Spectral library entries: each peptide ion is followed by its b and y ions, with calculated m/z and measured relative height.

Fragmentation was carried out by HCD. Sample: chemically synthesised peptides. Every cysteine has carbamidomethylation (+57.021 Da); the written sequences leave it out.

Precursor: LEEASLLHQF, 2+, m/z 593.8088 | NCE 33
166.086	9	y1
243.134	100	b2
294.145	15	y2
372.177	22	b3
431.204	85	y3
443.214	4	b4
511.269	2	b9++
544.288	32	y4
643.330	3	b6
657.372	16	y5
744.404	34	y6
815.441	38	y7
944.484	53	y8
1073.526	16	y9

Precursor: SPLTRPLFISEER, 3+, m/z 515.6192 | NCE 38
175.119	23	y1
185.092	14	b2
278.166	2	b5++
298.176	2	b3
304.162	38	y2
383.235	1	b7++
433.204	6	y3
495.766	2	y8++
513.311	1	b9++
520.236	43	y4
555.325	4	b5
573.817	5	y9++
624.341	54	y10++
633.320	22	y5
680.883	100	y11++
685.869	2	b12++
729.409	17	y12++
765.462	6	b7
780.389	11	y6
893.473	3	y7
912.530	9	b8
990.525	27	y8

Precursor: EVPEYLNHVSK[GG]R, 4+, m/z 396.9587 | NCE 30
175.119	21	y1
229.118	14	b2
370.712	27	y5++
417.257	10	y2
427.733	21	y6++
452.905	23	y10+++
484.275	16	y7++
504.289	100	y3
565.807	42	y8++
584.785	3	b10++
603.357	59	y4
618.277	3	b5
630.328	34	y9++
740.416	21	y5
854.459	18	y6
967.543	5	y7

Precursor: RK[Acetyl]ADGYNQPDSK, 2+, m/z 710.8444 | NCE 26
147.113	9	y1
234.145	74	y2
398.251	3	b3
424.206	3	b7++
446.225	82	y4
488.236	7	b8++
513.278	53	b4
570.299	2	b5
574.283	4	y5
637.792	2	b11++
688.326	4	y6
733.363	14	b6
847.406	20	b7
908.411	43	y8
975.464	100	b8
1023.438	2	y9
1187.544	65	b10
1274.576	14	b11

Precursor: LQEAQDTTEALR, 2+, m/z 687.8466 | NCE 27
175.119	9	y1
242.150	90	b2
288.203	7	y2
359.240	11	y3
371.193	33	b3
442.230	13	b4
467.235	3	y8++
488.283	7	y4
502.754	2	y9++
567.275	2	y10++
570.288	4	b5
589.330	14	y5
631.305	10	y11++
685.315	3	b6
690.378	23	y6
805.405	44	y7
933.464	40	y8
1004.501	53	y9
1133.543	100	y10

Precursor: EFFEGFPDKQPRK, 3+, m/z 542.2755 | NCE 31
147.113	8	y1
277.118	29	b2
328.714	7	y5++
386.227	2	y6++
400.267	13	y3
424.187	1	b3
434.754	78	y7++
508.288	13	y8++
528.325	7	y4
536.799	100	y9++
601.320	77	y10++
656.420	10	y5
674.854	78	y11++
748.388	5	y12++
771.447	4	y6
868.500	23	y7
1072.590	3	y9

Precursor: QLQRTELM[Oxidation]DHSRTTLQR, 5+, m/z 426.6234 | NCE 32
175.119	22	y1
208.634	2	y3++
242.150	5	b2
303.178	20	y2
333.521	28	y8+++
371.863	8	y9+++
387.733	6	y6++
416.262	12	y3
420.875	3	y10+++
431.249	72	y7++
458.570	7	y11+++
499.778	100	y8++
517.309	8	y4
535.267	5	y13+++
557.292	55	y9++
618.357	10	y5
629.987	5	y15+++
630.809	19	y10++
756.400	3	b6

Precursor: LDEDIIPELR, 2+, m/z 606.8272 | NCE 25
175.119	2	y1
229.118	25	b2
288.203	6	y2
358.161	13	b3
417.246	2	y3
473.188	29	b4
492.772	2	y8++
514.298	100	y4
586.272	29	b5
627.382	52	y5
699.356	9	b6
740.466	16	y6
855.493	19	y7
984.536	19	y8
1099.563	10	y9

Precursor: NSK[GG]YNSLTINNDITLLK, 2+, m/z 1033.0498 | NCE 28
147.113	11	y1
260.197	21	y2
373.281	18	y3
444.220	81	b3
474.329	34	y4
587.413	21	y5
607.283	44	b4
702.440	11	y6
721.326	19	b5
808.358	11	b6
816.483	10	y7
903.455	11	b15++
921.442	28	b7
930.525	72	y8
932.512	31	y15++
976.028	26	y16++
1022.490	15	b8
1043.609	47	y9
1135.574	10	b9
1144.657	100	y10
1257.741	39	y11
1344.773	54	y12
1458.816	78	y13
1621.880	46	y14

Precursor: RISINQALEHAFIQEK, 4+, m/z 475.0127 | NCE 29
147.113	10	y1
270.192	29	b2
276.155	10	y2
292.679	11	b5++
357.224	100	b3
404.214	5	y3
436.735	61	y7++
470.309	90	b4
501.256	30	y8++
517.298	11	y4
557.798	97	y9++
584.352	54	b5
593.317	53	y10++
657.346	9	y11++
664.366	34	y5
735.404	48	y6
872.462	20	y7
1001.505	9	y8

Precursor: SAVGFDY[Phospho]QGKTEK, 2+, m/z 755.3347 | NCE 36
147.113	36	y1
159.076	93	b2
258.145	42	b3
276.155	13	y2
315.166	21	b4
377.203	45	y3
467.208	13	y7++
505.298	19	y4
524.721	24	y8++
562.320	71	y5
598.255	28	y9++
617.761	12	b11++
626.766	66	y10++
676.300	22	y11++
690.378	31	y6
933.408	55	y7
1048.435	83	y8
1195.503	28	y9
1234.514	17	b11
1252.525	100	y10
1351.593	8	y11

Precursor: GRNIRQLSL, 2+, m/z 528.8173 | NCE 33
132.102	50	y1
214.130	25	b2
219.134	100	y2
299.183	50	b5++
363.212	50	b6++
419.754	25	b7++
441.257	25	b4
463.270	50	b8++
616.378	25	y5
729.462	25	y6
843.505	75	y7

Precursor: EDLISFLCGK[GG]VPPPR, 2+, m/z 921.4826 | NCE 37
175.119	9	y1
245.077	40	b2
272.172	8	y2
358.161	25	b3
369.224	18	y3
466.277	100	y4
471.245	5	b4
565.346	9	y5
864.505	25	y7
1024.536	39	y8
1137.620	33	y9
1284.688	20	y10
1371.720	55	y11
1484.804	5	y12

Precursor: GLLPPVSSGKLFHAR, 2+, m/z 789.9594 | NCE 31
171.113	3	b2
175.119	2	y1
284.197	3	b3
501.778	1	y9++
530.283	2	y4
551.312	1	y10++
599.838	12	y11++
643.367	2	y5
648.365	100	y12++
704.907	4	y13++
828.484	2	y7
915.516	2	y8
1002.548	6	y9
1101.616	2	y10
1198.669	11	y11
1295.722	12	y12